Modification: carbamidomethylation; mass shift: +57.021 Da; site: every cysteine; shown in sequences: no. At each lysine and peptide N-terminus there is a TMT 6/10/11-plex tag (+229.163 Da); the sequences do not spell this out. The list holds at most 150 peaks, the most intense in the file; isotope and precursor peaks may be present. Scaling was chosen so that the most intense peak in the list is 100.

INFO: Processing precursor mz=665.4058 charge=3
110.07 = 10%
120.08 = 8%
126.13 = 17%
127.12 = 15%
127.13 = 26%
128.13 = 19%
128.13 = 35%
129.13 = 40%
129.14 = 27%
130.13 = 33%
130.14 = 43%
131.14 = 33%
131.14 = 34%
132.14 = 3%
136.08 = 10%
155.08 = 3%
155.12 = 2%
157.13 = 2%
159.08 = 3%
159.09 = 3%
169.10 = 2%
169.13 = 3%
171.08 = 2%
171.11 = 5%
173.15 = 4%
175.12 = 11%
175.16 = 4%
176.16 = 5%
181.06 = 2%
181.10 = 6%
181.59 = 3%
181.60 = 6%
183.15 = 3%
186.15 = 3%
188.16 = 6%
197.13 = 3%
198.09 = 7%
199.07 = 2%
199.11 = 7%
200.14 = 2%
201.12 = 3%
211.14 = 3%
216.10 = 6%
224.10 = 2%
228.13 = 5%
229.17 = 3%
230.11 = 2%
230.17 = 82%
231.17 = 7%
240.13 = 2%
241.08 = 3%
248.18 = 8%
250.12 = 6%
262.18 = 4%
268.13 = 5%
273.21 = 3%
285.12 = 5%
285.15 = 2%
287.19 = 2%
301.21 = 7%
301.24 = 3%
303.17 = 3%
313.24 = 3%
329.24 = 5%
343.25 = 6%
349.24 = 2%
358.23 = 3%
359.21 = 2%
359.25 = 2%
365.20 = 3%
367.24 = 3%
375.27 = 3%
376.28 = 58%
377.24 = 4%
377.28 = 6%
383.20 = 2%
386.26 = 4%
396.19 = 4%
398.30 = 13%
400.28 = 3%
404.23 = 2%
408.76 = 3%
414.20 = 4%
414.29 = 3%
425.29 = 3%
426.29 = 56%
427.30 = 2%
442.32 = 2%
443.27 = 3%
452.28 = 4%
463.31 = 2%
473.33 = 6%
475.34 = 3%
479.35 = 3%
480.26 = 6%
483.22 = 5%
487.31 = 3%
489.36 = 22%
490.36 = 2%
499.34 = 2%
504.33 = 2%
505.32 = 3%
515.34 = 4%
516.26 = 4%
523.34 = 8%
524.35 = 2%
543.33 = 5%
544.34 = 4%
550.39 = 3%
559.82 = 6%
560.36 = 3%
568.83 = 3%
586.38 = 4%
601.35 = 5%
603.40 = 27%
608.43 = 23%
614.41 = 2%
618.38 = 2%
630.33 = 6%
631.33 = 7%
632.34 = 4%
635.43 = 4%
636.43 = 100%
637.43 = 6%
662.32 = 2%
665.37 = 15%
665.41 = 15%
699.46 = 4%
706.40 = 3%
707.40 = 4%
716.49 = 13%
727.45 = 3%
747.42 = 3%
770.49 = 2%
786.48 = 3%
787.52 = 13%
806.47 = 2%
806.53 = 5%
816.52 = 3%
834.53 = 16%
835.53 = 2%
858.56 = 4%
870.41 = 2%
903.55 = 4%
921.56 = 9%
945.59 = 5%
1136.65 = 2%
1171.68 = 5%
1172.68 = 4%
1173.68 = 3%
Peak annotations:
636.43  b4
230.17  tag ion
376.28  y1
426.29  b2
130.14  reporter
129.13  reporter
128.13  reporter
131.14  reporter
130.13  reporter
131.14  reporter
129.14  reporter
603.40  y3
127.13  reporter
608.43  a4
489.36  y2
128.13  reporter
126.13  reporter
834.53  b6
127.12  reporter
716.49  y4
398.30  a2
787.52  y5
921.56  b7
523.34  b3
231.17  tag ion 13C
199.11  internal PT
198.09  internal SQ-H2O
637.43  b4 13C
216.10  internal SQ
181.10  internal PT-H2O
377.28  y1 13C
806.53  a6
945.59  y7
228.13  internal LN
171.11  internal PT-CO
699.46  y4-NH3
858.56  y6
586.38  y3-NH3
414.20  internal PTSQ
903.55  b7-H2O
816.52  b6-H2O
159.08  internal SA
169.13  internal VP-CO
197.13  internal VP
132.14  reporter 13C
211.14  internal PL
183.15  internal PL-CO
770.49  y5-NH3
230.11  internal SAA
1136.65  b9
490.36  y2 13C
359.25  y1-NH3
200.14  internal LN-CO
835.53  b6 13C
524.35  b3 13C
427.30  b2 13C
Peptide: PVPLPTSQSAALNLK (0.99)
Mods: only the fixed ones | Elemental formula: C85[13C]8H158N20[15N]2O25 | Theoretical neutral mass: 1993.1978 Da | Cleavages seen: 12 of 14 | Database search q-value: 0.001 | Residues the ladder does not order: P1-V2, P5-T6

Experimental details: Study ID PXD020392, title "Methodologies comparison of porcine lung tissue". Sample organism: Sus scrofa domesticus. Sample conditions: material: lung tissue; tmt mix: control and hydrogen sulfide inhalation lung samples; fraction: fraction 4. The protease used was trypsin. Instrument: Orbitrap Fusion Lumos; fragmentation: HCD.